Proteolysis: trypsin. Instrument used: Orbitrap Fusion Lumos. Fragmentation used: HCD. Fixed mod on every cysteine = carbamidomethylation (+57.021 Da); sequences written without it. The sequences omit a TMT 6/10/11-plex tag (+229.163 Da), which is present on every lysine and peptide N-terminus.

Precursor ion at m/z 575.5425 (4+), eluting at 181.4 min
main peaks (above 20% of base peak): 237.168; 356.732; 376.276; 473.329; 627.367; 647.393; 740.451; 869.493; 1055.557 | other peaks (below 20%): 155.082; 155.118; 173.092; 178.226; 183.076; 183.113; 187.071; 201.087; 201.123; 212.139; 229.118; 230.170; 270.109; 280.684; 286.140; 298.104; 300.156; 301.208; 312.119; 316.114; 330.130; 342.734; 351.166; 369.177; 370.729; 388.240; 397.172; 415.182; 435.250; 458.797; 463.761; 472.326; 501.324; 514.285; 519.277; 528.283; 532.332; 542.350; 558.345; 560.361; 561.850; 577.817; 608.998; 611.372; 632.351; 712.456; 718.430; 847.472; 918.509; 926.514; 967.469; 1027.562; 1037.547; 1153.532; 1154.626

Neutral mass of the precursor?
Evaluating 4 × (m/z − 1.00728) gives 2298.141 Da.

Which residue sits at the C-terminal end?
That is lysine (K).

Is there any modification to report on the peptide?
Yes - phosphorylation on S5.

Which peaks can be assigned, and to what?
376.28  y1
473.33  y2
237.17  y2++
560.36  y3
280.68  y3++
647.39  y4
718.43  y5
847.47  y6
918.51  y7
301.21  b1
388.24  b2
501.32  b3
558.35  b4
967.47  b7
1153.53  b9
542.35  y3-H2O
627.37  b5-H3PO4
740.45  b6-H3PO4
869.49  b7-H3PO4
926.51  b8-H3PO4
1055.56  b9-H3PO4
1154.63  b10-H3PO4
173.09  int(EA-CO)
183.08  int(EA-H2O)
183.11  int(SL-H2O)
187.07  int(EG)
201.09  int(EA)
201.12  int(SL)
229.12  int(EV)
286.14  int(GEV)
298.10  int(EGE-H2O)
300.16  int(LEG)
312.12  int(EAE-H2O)
316.11  int(EGE)
330.13  int(EAE)
415.18  int(EGEV)
230.17  whole tag

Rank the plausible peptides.
1. ASLGS[Phospho]LEGEVEAEASSPK (very high)

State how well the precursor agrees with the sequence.
Calculation gives m/z 575.5422, hence an error of +0.5 ppm.